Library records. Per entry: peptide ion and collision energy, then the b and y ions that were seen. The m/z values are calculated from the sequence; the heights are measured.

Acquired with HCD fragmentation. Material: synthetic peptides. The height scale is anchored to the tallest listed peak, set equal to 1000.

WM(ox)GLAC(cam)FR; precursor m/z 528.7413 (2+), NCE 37
723.361 1000 y6
553.255 380 y4
175.119 300 y1
322.187 180 y2
666.339 170 y5
870.396 170 y7
482.218 130 y3
334.122 50 b2

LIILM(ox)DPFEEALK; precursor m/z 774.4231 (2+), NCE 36
227.175 1000 b2
833.440 690 y7
948.467 200 y8
340.259 190 b3
147.113 160 y1
460.277 150 y4
331.234 130 y3
1095.503 120 y9
589.319 100 y5
1208.587 90 y10
260.197 80 y2
417.224 60 y7++
736.388 50 y6
1321.671 30 y11
453.344 20 b4

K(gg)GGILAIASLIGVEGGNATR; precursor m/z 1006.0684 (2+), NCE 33
1244.659 1000 y13
1173.622 660 y12
860.422 620 y9
1357.743 600 y14
1428.781 600 y15
973.506 520 y10
1541.865 520 y16
470.272 430 b4
654.393 360 b6
1086.590 280 y11
767.477 260 b7
704.332 240 y7
583.356 230 b5
575.290 160 y6
357.188 150 b3
175.119 110 y1
300.167 110 b2
803.401 110 y8
838.515 90 b8
1654.949 90 y17
347.204 70 y3

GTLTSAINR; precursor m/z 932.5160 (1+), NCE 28
175.119 1000 y1
531.277 340 b6
644.361 280 b7
560.315 160 y5
289.162 140 y2
373.208 110 b4
473.283 110 y4
758.404 100 b8

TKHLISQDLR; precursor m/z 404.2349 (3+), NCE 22
618.321 1000 y5
288.203 900 y2
462.251 550 b8++
480.293 540 b4
297.192 500 b5++
403.230 440 y3
531.289 270 y4
309.664 230 y5++
491.277 230 y8++
367.209 160 b3
340.708 130 b6++
593.377 130 b5
230.150 90 b2
240.650 80 b4++
366.206 80 y6++
555.325 80 y9++
175.119 70 y1
731.405 70 y6
266.148 40 y4++
422.748 20 y7++
680.409 20 b6
518.793 10 b9++
844.489 10 y7

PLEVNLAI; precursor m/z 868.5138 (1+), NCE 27
340.187 1000 b3
666.382 950 b6
439.255 670 b4
553.298 650 b5
737.419 610 b7
211.144 270 b2
430.266 30 y4
529.334 30 y5
658.377 20 y6
316.223 10 y3

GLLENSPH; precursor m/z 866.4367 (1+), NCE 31
253.130 1000 y2
156.077 340 y1
340.162 200 y3
454.204 150 y4
284.197 90 b3
583.247 90 y5
614.314 80 b6
696.331 70 y6
171.113 40 b2
413.239 40 b4

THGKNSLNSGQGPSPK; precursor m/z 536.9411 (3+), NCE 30
685.855 1000 y14++
871.427 820 y9
239.114 680 b2
757.384 680 y8
244.166 620 y2
670.352 420 y7
485.272 410 y5
683.329 140 b14++
147.113 70 y1
369.698 60 b7++
613.330 60 y6
738.389 60 b7
313.156 50 b6++
424.230 50 b4
428.250 50 y4
562.776 50 b11++
591.286 50 b12++
426.720 40 b8++
436.217 40 y9++

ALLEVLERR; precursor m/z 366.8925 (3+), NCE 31
457.775 1000 y7++
401.233 270 y6++
336.711 190 y5++
175.119 170 y1
514.317 150 y8++
185.128 90 b2
331.220 70 y2
166.114 60 y2++
573.347 30 y4
672.415 30 y5
287.177 20 y4++
460.263 20 y3
801.458 20 y6

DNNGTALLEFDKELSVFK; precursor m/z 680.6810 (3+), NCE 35
230.077 1000 b2
294.181 820 y2
147.113 800 y1
677.866 620 y11++
769.927 590 y13++
734.408 500 y12++
621.324 300 y10++
848.961 290 y15++
820.451 270 y14++
480.282 250 y4
556.803 220 y9++
1112.599 220 y9
722.408 200 y6
593.366 180 y5
905.983 170 y16++
850.503 160 y7
965.530 160 y8
1241.641 160 y10
393.250 120 y3
197.128 100 y3++
425.755 90 y7++
1354.725 80 y11
401.142 70 b4
344.120 60 b3
483.269 60 y8++

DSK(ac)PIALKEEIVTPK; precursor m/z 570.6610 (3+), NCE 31
669.406 1000 y12++
244.166 340 y2
373.172 160 b3
564.337 160 y10++
754.458 140 y13++
815.451 120 y7
1127.667 120 y10
345.213 110 y3
943.546 110 y8
620.879 90 y11++
1056.630 60 y9
472.277 50 y8++
147.113 40 y1
203.066 40 b2
557.366 40 y5
686.408 40 y6
444.282 30 y4
528.819 30 y9++
384.219 20 b7++
1240.751 10 y11

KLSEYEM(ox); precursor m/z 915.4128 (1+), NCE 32
750.367 1000 b6
621.324 980 b5
458.261 830 b4
458.159 770 y3
166.053 600 y1
295.096 560 y2
674.234 380 y5
329.218 300 b3
242.186 280 b2
787.318 170 y6

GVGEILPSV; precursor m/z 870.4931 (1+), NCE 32
302.171 1000 y3
456.245 680 b5
343.161 440 b4
415.255 430 y4
569.329 190 b6
205.118 110 y2
214.119 90 b3
157.097 80 b2

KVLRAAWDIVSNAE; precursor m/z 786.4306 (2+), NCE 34
940.536 1000 b8
470.772 880 b8++
527.314 650 b9++
1053.620 490 b9
219.098 430 y2
1152.689 380 b10
576.848 250 b10++
148.060 210 y1
712.904 190 b13++
420.173 130 y4
620.364 130 b11++
825.509 130 b7
333.140 120 y3
639.430 120 b6
677.385 120 b12++
1239.721 90 b11
497.356 80 b4
413.258 40 b7++
519.241 40 y5
568.393 40 b5
228.171 30 b2
1344.691 30 y12
1353.764 30 b12
341.255 10 b3